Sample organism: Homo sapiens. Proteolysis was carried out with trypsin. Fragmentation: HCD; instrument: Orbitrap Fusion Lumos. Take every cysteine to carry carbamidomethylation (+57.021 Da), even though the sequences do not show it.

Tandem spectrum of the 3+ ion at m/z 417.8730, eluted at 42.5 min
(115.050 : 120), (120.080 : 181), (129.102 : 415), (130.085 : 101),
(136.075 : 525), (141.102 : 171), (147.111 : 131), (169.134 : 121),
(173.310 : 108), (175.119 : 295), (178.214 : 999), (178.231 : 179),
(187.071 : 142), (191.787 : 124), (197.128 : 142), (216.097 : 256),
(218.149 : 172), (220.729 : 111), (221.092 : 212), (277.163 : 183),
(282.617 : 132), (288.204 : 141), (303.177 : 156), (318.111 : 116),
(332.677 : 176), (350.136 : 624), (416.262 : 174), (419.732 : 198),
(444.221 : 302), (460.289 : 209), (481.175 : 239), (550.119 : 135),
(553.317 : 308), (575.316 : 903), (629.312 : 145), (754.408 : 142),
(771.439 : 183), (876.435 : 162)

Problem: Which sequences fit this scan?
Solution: YGEMPVDK[GG]AK
Estimated probability: 99%

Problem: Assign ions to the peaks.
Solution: 129.102 [y1-H2O], 130.085 [y1-NH3], 136.075 [imm Y], 147.111 [y1], 218.149 [y2], 221.092 [b2], 318.111 [internal GEM], 350.136 [b3], 460.289 [y3], 481.175 [b4], 575.316 [y4], 754.408 [y6-NH3], 771.439 [y6]

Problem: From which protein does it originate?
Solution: Scaffold protein ILK (ILK, Q13418), residues 132 to 141.